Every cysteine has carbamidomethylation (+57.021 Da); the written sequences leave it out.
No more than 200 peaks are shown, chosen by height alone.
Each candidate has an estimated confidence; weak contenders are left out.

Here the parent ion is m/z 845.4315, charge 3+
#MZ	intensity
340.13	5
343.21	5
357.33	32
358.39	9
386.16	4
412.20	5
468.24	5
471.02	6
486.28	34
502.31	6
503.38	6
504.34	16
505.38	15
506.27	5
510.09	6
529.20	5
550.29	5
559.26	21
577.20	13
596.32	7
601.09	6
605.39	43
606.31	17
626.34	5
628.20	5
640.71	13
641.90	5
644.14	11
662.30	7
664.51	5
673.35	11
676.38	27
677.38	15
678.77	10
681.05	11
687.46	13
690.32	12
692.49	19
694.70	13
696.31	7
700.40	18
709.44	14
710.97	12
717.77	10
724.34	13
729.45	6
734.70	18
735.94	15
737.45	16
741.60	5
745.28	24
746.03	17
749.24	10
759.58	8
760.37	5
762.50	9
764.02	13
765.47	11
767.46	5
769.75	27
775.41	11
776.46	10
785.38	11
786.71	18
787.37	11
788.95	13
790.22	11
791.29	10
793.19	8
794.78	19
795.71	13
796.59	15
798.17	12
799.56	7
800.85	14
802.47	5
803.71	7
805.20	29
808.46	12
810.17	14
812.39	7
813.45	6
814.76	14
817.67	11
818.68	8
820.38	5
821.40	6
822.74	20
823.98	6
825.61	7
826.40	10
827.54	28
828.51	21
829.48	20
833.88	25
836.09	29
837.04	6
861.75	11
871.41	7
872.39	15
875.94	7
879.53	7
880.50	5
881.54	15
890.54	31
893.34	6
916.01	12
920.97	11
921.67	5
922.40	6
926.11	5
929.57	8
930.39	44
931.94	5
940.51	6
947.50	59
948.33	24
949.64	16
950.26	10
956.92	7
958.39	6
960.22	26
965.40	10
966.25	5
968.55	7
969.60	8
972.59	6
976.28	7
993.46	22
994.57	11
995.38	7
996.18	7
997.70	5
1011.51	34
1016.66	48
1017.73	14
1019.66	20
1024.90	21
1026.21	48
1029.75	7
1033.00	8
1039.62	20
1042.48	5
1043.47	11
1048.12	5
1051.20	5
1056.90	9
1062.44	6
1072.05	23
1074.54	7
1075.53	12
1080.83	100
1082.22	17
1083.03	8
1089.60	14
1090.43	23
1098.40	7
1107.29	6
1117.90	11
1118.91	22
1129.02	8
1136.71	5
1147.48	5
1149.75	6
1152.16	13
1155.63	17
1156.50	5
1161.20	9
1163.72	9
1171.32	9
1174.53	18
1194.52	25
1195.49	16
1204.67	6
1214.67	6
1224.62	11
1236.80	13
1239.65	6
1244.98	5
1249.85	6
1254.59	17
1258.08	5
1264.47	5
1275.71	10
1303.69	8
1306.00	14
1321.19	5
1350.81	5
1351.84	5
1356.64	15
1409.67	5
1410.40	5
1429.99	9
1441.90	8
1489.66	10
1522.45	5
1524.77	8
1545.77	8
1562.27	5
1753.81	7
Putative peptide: VDSFFQTSVSGVYAVGDVATFPLK
Assignment confidence: 99%
Modified residues: none; Theoretical neutral mass: 2533.2741 Da; Mass error: -0.5 ppm; Share of listed intensity explained: 27%; Backbone bonds with an ion: 15 of 23; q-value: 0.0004; Source protein: monodehydroascorbate reductase (NADH) (KP509_33G027500, A0A8T2QPE0); Position in protein: 281-304; Species: Ceratopteris richardii; Neutral mass: 2533.273 Da; Order not shown by the fragments: V1-F4, T7-V9, S10-G11, A14-V15, P22-L23
Peaks accounted for: 357.33 [y3], 504.34 [y4], 605.39 [y5], 676.38 [y6], 775.41 [y7], 890.54 [y8], 947.50 [y9], 690.32 [y13 2+], 762.50 [y15 2+], 1043.47 [y20 2+], 596.32 [b5], 724.34 [b6], 1011.51 [b9], 1155.63 [b11], 1254.59 [b12], 709.44 [b13 2+], 930.39 [b18 2+], 965.40 [b19 2+], 1089.60 [b21 2+], 1194.52 [b23 2+], 486.28 [y4-H2O], 929.57 [y9-H2O], 993.46 [b9-H2O], 1080.83 [b21-H2O 2+], 358.39 [y3 M+1], 606.31 [y5 M+1], 677.38 [y6 M+1], 948.33 [y9 M+1], 994.57 [b9-H2O M+1], 1156.50 [b11 M+1]

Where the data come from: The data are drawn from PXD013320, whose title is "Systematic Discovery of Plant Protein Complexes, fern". The sample was sourced from Ceratopteris richardii. Native protein complexes of fern (Ceratopteris richardii) frond extract were separated by size exclusion chromatography to profile co-fractionating proteins. Runs are consecutive fractions of a single separation, with no treatment comparison. Sample details: run type: fraction series; material: frond extract; extract: native extract, size exclusion chromatography. The proteins were cleaved with trypsin. Measurements were performed with Orbitrap Fusion as the instrument. Fragment masses are of low resolution, good to about 0.5 m/z.